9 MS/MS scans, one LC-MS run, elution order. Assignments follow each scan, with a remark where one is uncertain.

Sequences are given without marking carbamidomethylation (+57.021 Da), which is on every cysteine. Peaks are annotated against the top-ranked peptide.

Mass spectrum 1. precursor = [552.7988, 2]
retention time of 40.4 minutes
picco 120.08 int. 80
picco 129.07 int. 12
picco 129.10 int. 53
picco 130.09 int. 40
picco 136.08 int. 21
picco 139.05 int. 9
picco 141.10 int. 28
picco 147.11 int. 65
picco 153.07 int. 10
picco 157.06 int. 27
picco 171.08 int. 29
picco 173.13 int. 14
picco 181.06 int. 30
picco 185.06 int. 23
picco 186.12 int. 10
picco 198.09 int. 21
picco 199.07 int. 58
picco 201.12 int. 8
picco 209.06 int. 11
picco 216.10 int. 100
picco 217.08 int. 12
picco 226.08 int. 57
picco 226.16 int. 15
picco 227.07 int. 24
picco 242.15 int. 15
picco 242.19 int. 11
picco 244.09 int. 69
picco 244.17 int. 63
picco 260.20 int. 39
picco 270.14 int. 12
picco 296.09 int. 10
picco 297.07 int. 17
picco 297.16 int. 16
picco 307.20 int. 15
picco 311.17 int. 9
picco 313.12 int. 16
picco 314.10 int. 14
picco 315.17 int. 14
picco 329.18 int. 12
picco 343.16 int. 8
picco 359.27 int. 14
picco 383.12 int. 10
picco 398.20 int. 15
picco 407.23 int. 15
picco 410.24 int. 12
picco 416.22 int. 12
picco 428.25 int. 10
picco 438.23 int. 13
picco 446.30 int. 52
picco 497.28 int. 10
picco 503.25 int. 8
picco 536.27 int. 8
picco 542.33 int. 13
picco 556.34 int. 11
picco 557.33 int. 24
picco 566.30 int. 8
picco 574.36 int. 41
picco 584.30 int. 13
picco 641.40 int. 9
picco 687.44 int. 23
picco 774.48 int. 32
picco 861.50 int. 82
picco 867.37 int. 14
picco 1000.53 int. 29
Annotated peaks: {"129.10": "y1-18", "130.09": "y1-17", "147.11": "y1", "173.13": "SI-28 internal", "199.07": "ES-18 internal", "201.12": "SI internal", "216.10": "a2", "217.08": "ES internal", "226.08": "b2-18", "227.07": "b2-17", "242.15": "IQ internal", "242.19": "y2-18", "244.09": "b2", "260.20": "y2", "297.16": "QSV-18 internal", "311.17": "SIQ-18 internal", "313.12": "b3-18", "314.10": "b3-17", "315.17": "QSV internal", "329.18": "SIQ internal", "359.27": "y3", "416.22": "SSIQ internal", "428.25": "IQSV internal", "446.30": "y4", "556.34": "y5-18", "557.33": "y5-17", "574.36": "y5", "687.44": "y6", "774.48": "y7", "861.50": "y8"}
Interpretation: NESSIQSVIK
Probability correct: 0.99
Other candidates: none in contention
Theoretical neutral mass: 1103.5823 Da
Precursor error: +0.7 ppm
Share of listed intensity explained: 60%
Backbone bonds with an ion: 8 of 9
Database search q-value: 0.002
Measured neutral mass: 1103.583 Da

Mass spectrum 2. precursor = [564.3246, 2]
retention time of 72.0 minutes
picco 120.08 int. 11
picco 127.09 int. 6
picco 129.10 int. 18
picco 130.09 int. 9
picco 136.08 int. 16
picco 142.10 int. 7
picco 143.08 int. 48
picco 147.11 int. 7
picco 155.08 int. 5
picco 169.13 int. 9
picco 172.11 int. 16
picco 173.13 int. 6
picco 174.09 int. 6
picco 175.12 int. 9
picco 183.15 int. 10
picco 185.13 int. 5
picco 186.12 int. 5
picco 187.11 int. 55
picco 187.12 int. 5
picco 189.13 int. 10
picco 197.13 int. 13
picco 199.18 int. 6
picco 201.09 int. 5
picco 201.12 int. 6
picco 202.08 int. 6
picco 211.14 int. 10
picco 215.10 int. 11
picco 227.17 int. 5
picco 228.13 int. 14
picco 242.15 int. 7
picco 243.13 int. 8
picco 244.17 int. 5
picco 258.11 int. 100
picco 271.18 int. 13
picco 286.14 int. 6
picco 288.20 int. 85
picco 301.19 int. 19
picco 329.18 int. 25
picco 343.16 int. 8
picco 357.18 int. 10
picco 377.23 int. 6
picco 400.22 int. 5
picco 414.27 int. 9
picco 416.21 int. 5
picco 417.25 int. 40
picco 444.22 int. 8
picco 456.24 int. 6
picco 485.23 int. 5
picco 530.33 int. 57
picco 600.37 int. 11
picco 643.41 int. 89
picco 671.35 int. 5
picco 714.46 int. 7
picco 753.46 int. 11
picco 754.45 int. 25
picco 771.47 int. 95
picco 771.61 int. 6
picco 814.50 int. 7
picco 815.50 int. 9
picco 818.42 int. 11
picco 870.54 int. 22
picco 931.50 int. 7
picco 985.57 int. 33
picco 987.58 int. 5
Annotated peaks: {"143.08": "b2", "172.11": "y1-17", "187.11": "DV-28 internal", "189.13": "y1", "199.18": "LI-28 internal", "215.10": "DV internal", "227.17": "LI internal", "228.13": "VQ internal", "242.15": "QL internal", "243.13": "IE internal", "258.11": "b3", "271.18": "y2-17", "286.14": "ADV internal", "288.20": "y2", "329.18": "a4", "343.16": "DVQ internal", "357.18": "b4", "377.23": "y6-18^2", "400.22": "y3-17", "417.25": "y3", "456.24": "DVQL internal", "485.23": "b5", "530.33": "y4", "643.41": "y5", "753.46": "y6-18", "754.45": "y6-17", "771.47": "y6", "870.54": "y7", "985.57": "y8"}
Interpretation: AADVQLIEVR(me)
Probability correct: 0.90
Other candidates: none in contention
Theoretical neutral mass: 1126.6346 Da
Precursor error: +0.0 ppm
Share of listed intensity explained: 74%
Backbone bonds with an ion: 8 of 9
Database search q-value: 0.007
Measured neutral mass: 1126.635 Da

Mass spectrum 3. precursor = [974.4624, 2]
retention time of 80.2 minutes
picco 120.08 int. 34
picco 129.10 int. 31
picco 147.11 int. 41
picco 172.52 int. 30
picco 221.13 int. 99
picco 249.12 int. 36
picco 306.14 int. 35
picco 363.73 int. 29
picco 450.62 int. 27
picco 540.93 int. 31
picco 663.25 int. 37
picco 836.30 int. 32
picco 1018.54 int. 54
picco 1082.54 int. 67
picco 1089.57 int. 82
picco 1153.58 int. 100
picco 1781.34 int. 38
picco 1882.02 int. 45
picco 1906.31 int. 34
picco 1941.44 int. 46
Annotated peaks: {"120.08": "immonium F", "129.10": "y1-18", "147.11": "y1", "221.13": "a2", "249.12": "b2", "306.14": "b3", "663.25": "b7-18", "1018.54": "y10-64", "1082.54": "y10", "1089.57": "y11-64", "1153.58": "y11"}
Interpretation: TFGCGSAIASSSM(ox)ATEIIK as its M+1 isotope
Probability correct: 0.90
Other candidates: none in contention
Theoretical neutral mass: 1945.9125 Da
Share of listed intensity explained: 66%
Backbone bonds with an ion: 5 of 18
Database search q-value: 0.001
Measured neutral mass: 1946.910 Da (M+1 peak)

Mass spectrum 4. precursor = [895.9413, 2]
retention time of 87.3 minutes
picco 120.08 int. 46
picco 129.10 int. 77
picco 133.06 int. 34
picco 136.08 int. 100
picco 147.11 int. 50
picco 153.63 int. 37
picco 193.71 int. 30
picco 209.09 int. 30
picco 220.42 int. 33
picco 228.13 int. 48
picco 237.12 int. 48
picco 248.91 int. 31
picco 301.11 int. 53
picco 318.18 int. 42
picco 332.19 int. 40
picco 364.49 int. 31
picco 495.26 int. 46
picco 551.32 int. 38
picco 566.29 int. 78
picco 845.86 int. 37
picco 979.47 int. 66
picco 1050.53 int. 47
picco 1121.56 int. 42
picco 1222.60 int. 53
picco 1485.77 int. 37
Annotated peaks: {"120.08": "immonium F", "129.10": "y1-18", "136.08": "immonium Y", "147.11": "y1", "228.13": "NI internal", "301.11": "GEN internal", "318.18": "b3", "332.19": "y3", "495.26": "y4", "566.29": "y5", "979.47": "y9", "1050.53": "y10", "1121.56": "y11", "1222.60": "y12"}
Interpretation: FGISYTAAGENIAYGQK as its M+1 isotope
Probability correct: 0.99
Other candidates: none in contention
Theoretical neutral mass: 1788.8683 Da
Share of listed intensity explained: 67%
Backbone bonds with an ion: 9 of 16
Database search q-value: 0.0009
Measured neutral mass: 1789.868 Da (M+1 peak)

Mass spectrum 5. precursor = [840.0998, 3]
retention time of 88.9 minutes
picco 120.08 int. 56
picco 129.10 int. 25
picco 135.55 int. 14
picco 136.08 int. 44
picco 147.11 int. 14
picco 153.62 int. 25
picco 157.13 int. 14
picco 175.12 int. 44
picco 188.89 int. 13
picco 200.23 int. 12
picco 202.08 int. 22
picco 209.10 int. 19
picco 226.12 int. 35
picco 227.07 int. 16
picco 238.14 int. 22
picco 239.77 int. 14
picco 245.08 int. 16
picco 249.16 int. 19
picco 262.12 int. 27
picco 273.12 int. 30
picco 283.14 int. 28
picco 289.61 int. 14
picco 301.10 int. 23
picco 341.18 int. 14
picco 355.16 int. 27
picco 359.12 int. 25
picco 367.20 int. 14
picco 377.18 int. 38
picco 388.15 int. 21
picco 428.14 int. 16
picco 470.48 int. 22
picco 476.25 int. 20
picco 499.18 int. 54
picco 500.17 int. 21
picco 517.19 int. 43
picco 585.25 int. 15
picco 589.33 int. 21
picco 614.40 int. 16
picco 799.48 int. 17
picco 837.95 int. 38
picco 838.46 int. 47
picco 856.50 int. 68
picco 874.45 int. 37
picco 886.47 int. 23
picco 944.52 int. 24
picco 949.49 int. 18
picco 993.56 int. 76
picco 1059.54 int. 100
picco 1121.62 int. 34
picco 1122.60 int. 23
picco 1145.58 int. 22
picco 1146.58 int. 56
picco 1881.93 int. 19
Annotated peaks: {"175.12": "y1", "227.07": "b2-18", "245.08": "b2", "273.12": "ANS internal", "283.14": "NPA internal", "500.17": "b5-18", "614.40": "y6", "799.48": "y9", "837.95": "y18^2", "838.46": "y18^2+i", "856.50": "y10", "886.47": "y19-17^2", "944.52": "y20^2", "993.56": "y11", "1121.62": "y12"}
Interpretation: EDSDAIVNPANSALQHGGGAALAIAR
Probability correct: 0.90
Other candidates: none in contention
Theoretical neutral mass: 2517.2572 Da
Precursor error: +8.1 ppm
Share of listed intensity explained: 33%
Backbone bonds with an ion: 9 of 25
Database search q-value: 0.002
Measured neutral mass: 2517.278 Da

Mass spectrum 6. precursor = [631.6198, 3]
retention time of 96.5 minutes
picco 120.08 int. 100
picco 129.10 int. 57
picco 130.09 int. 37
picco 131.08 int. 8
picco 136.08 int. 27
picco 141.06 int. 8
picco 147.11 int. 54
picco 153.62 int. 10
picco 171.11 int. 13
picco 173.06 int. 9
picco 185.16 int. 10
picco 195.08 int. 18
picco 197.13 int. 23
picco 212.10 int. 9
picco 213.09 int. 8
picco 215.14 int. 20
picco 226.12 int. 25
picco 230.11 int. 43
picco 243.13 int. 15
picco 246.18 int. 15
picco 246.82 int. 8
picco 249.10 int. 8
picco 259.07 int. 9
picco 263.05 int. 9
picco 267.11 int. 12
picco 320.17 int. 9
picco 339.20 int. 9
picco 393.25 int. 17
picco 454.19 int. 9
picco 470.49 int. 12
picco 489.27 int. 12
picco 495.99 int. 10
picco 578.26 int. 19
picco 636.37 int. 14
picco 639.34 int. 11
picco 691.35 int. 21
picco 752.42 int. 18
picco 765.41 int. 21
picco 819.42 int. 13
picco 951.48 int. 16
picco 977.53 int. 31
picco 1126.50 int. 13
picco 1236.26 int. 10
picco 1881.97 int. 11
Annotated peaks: {"120.08": "immonium F", "129.10": "y1-18", "130.09": "y1-17", "147.11": "y1", "197.13": "y3^2", "212.10": "b2-18", "213.09": "b2-17", "215.14": "LE-28 internal", "230.11": "b2", "243.13": "LE internal", "246.18": "y2", "393.25": "y3", "636.37": "y5", "765.41": "y6", "1126.50": "y9"}
Interpretation: TQLEM(ox)FDDMEKDFVK as its M+1 isotope
Probability correct: 0.95
Other candidates: none in contention
Theoretical neutral mass: 1890.8380 Da
Share of listed intensity explained: 54%
Backbone bonds with an ion: 7 of 14
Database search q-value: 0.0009
Measured neutral mass: 1891.838 Da (M+1 peak)

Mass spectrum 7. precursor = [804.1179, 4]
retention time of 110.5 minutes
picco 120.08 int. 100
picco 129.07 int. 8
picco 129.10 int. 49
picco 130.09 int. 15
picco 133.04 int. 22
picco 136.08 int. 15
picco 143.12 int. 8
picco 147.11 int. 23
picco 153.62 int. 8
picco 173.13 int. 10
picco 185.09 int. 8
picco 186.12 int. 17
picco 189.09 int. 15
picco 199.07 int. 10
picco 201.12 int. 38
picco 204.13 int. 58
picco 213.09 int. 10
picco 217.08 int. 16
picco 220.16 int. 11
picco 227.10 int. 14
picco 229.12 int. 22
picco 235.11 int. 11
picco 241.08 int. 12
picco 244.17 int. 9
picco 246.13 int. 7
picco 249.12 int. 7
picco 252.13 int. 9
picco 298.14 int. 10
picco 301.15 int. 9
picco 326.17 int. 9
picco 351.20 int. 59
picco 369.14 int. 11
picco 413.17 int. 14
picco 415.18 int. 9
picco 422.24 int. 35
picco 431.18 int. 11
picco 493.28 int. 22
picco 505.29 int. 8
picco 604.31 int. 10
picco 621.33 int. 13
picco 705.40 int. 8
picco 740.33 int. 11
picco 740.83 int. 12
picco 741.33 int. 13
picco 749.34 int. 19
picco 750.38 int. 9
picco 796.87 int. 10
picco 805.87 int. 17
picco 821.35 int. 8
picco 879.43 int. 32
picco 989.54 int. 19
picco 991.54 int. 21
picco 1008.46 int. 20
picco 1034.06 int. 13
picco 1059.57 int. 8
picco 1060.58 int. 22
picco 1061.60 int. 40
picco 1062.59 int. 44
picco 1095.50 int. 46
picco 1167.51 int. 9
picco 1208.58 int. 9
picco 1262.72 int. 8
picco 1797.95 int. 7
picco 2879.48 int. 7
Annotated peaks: {"120.08": "immonium F", "129.10": "y1-18", "130.09": "y1-17", "133.04": "immonium C(cam)", "147.11": "y1", "173.13": "SI-28 internal", "186.12": "b2", "189.09": "ES-28 internal", "199.07": "ES-18 internal", "201.12": "SI internal", "204.13": "y2", "217.08": "ES internal", "235.11": "FS internal", "351.20": "y3", "422.24": "y4", "493.28": "y5", "604.31": "y6-17", "621.33": "y6", "740.33": "b14-18^2", "740.83": "b14-18^2+i", "749.34": "b14^2", "750.38": "y7", "796.87": "b15-18^2", "805.87": "b15^2", "879.43": "y8", "1008.46": "y9", "1095.50": "y10", "1208.58": "y11"}
Interpretation: GKNEHQESGLNSESIFSCLSEEEQAAFGK as its M+1 isotope
Probability correct: 0.99
Other candidates: none in contention
Theoretical neutral mass: 3211.4364 Da
Share of listed intensity explained: 61%
Backbone bonds with an ion: 14 of 28
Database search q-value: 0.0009
Measured neutral mass: 3212.442 Da (M+1 peak)

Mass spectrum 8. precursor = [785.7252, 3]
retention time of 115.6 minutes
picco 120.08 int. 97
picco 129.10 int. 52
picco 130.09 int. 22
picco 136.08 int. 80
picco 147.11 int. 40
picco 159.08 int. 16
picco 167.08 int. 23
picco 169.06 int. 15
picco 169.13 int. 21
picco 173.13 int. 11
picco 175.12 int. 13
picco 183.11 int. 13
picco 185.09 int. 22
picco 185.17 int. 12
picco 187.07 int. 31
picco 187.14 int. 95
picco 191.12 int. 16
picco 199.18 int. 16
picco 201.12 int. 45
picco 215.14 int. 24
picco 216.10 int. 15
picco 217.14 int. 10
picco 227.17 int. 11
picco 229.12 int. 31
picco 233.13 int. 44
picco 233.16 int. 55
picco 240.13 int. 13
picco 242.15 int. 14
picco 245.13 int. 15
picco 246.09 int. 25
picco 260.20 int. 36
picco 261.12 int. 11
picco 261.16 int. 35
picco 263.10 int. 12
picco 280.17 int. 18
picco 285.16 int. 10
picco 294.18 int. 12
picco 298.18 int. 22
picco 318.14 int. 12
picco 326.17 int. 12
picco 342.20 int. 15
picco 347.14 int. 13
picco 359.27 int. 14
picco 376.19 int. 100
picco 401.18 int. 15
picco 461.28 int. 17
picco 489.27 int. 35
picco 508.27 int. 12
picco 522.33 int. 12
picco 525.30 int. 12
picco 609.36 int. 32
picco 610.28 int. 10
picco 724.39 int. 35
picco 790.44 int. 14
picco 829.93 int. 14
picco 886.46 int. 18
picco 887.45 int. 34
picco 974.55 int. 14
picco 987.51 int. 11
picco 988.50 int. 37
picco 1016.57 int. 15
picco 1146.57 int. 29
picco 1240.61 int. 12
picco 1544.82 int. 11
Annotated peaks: {"120.08": "immonium F", "129.10": "y1-18", "130.09": "y1-17", "136.08": "immonium Y", "147.11": "y1", "159.08": "GT internal", "199.18": "II-28 internal", "201.12": "DI-28 internal", "216.10": "NT internal", "217.14": "IM-28 internal", "227.17": "II internal", "229.12": "DI internal", "233.13": "PY-28 internal", "233.16": "a2", "245.13": "IM internal", "246.09": "MN internal", "260.20": "y2", "261.12": "PY internal", "261.16": "b2", "263.10": "FD internal", "318.14": "PYG internal", "342.20": "DII internal", "347.14": "MNT internal", "359.27": "y3", "376.19": "b3", "461.28": "a4", "489.27": "b4", "609.36": "y5", "724.39": "y6", "887.45": "y7", "988.50": "y8", "1146.57": "y10"}
Interpretation: IFDIIMNTPYGTTYN(deam)SYVIK as its M+1 isotope
Probability correct: 0.90
Other candidates: none in contention
Theoretical neutral mass: 2353.1552 Da
Share of listed intensity explained: 65%
Backbone bonds with an ion: 11 of 19
Measured neutral mass: 2354.154 Da (M+1 peak)

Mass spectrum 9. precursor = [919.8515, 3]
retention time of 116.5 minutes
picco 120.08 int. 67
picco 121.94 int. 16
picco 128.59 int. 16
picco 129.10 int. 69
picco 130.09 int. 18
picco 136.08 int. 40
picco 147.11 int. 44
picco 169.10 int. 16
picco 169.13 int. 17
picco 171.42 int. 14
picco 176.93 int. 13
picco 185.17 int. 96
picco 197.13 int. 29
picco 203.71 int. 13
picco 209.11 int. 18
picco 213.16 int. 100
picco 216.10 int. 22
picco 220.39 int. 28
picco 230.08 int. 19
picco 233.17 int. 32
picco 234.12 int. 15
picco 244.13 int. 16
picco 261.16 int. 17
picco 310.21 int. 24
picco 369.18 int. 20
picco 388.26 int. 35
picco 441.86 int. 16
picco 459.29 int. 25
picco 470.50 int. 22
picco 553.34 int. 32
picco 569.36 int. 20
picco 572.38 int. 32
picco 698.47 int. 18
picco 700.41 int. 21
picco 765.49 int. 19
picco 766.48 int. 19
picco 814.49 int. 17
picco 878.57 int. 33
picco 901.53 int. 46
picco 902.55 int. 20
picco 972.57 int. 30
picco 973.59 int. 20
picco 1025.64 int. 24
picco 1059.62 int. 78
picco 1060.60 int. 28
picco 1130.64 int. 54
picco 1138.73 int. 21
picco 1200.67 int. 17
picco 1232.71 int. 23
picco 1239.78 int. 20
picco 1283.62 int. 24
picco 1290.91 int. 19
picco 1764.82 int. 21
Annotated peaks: {"120.08": "immonium F", "129.10": "y1-18", "130.09": "y1-17", "147.11": "y1", "169.13": "PV-28 internal", "185.17": "a2", "197.13": "PV internal", "213.16": "b2", "216.10": "NT internal", "233.17": "IF-28 internal", "244.13": "DK internal", "261.16": "IF internal", "310.21": "PVI internal", "388.26": "y4", "459.29": "y5", "569.36": "b5", "572.38": "y6", "765.49": "b7", "814.49": "y8", "878.57": "b8", "901.53": "y9", "972.57": "y10", "1025.64": "b9", "1059.62": "y11", "1130.64": "y12", "1138.73": "b10", "1239.78": "b11"}
Interpretation: IVIDKPVIFLTN(deam)GNTASASEILAAAVK as its M+1 isotope
Probability correct: 0.70
Other candidates: IVIDKPVIFLTNGN(deam)TASASEILAAAVK as its M+1 isotope [0.15]
Measured neutral mass: 2756.533 Da (M+1 peak)

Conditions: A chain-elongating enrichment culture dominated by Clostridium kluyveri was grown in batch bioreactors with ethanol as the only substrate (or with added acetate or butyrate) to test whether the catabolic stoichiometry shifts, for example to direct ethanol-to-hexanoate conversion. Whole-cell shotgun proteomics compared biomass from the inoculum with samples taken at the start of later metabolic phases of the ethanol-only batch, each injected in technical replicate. Cell pellets lysed by bead beating in TEAB/NaDOC/B-PER, TCA precipitation, reduction, alkylation, trypsin digestion, HLB SPE; nanoLC C18 (EASY-nLC 1200) with Q Exactive Plus Orbitrap, DDA top 10, label-free quantification. Experimental condition: organism: Clostridium kluyveri-dominated enrichment culture; material: cell pellet; medium: mineral medium. The digestion used trypsin. Fragmented by HCD.